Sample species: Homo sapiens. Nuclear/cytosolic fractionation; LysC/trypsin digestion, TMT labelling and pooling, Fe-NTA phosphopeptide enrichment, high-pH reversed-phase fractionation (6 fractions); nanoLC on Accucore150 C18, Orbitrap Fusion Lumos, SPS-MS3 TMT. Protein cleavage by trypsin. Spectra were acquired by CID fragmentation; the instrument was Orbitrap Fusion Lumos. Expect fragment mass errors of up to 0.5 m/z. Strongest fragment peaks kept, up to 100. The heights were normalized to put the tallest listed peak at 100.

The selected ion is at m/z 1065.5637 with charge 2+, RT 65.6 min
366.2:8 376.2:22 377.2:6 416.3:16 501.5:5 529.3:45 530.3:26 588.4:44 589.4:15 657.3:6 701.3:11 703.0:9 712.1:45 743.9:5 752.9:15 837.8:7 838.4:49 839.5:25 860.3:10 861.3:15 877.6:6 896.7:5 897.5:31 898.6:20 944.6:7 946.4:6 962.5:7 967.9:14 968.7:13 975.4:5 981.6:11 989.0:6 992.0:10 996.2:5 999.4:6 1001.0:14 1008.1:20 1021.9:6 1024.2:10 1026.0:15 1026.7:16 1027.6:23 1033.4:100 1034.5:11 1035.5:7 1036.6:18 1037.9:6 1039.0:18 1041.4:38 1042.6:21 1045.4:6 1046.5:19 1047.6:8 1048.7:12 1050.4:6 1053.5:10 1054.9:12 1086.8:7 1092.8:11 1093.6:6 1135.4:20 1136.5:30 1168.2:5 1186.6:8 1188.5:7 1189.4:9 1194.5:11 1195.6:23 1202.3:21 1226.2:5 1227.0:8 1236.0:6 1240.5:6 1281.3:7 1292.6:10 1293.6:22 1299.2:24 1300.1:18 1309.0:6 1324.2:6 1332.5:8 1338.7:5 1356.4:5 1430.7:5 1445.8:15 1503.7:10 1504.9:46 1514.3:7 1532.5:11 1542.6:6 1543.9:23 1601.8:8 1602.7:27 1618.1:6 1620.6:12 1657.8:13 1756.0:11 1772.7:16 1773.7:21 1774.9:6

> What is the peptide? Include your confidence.
(+229.16)-SVLPPDGNGS(+79.97)PVLPDK(+229.16) [99%]

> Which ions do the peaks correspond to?
b6 838.4
y12 1504.9
b3 529.3
y3 588.4
y6 897.5
b6 M+1 839.5
y1 376.2
y6 M+1 898.6
y7-H2O 1046.5
b2 416.3
y3 M+1 589.4
y12++ 752.9
y4 701.3
y10 1292.6
y13-H3PO4 1503.7
y7-H2O M+1 1047.6
y13 1601.8
b13 1542.6
y1 M+1 377.2
a3 501.5
y12-H2O++ 743.9

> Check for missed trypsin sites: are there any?
No site was missed.

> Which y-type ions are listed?
y1, y3, y4, y6, y10, y12 and y13.

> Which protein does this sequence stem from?
ADP-ribosylation factor-like protein 6-interacting protein 6 (ARL6IP6, Q8N6S5), residues 71 to 86.